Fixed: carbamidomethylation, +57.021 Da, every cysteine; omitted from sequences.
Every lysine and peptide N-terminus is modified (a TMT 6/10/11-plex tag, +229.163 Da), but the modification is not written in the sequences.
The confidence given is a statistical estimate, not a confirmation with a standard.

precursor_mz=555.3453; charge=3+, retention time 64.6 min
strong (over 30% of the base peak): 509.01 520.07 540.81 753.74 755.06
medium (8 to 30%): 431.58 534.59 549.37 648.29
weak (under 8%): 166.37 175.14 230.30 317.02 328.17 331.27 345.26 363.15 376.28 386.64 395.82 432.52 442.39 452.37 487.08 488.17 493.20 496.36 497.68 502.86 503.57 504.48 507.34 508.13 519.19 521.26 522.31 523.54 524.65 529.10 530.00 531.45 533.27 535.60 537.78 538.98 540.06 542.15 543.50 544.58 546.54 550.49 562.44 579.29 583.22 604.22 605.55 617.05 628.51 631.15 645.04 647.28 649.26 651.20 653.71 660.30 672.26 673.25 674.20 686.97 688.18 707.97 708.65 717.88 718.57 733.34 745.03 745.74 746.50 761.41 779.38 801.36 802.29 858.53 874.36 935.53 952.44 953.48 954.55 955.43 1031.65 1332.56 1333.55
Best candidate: DSTDLLGKK
Reliability: confident
Mods: only the fixed ones
Elemental formula: C65[13C]12H133N14[15N]3O22
Mass error: +1.0 ppm
Intensity explained: 20%
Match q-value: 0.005
Source protein: Calcium/calmodulin-dependent protein kinase type IV (Camk4, P08414)
Neutral mass: 1663.014 Da
Order not fixed by the main ion series: S2-T3, G7-K8
Peak assignments:
| m/z | ion |
|---|---|
| 509.01 | y(5)++ |
| 549.37 | p-H2O+++ |
| 648.29 | b(4) |
| 660.30 | y(8)++ |
| 395.82 | y(3)++ |
| 376.28 | y(1) |
| 533.27 | b(3) |
| 345.26 | b(1) |
| 645.04 | b(8)++ |
| 452.37 | y(4)++ |
| 649.26 | b(4) 13C |

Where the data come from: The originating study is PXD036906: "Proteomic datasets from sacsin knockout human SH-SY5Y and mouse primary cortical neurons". Derived from Mus musculus. The sample was digested using trypsin. Which fragmentation method? CID. Fragment masses are of low resolution, good to about 0.5 m/z.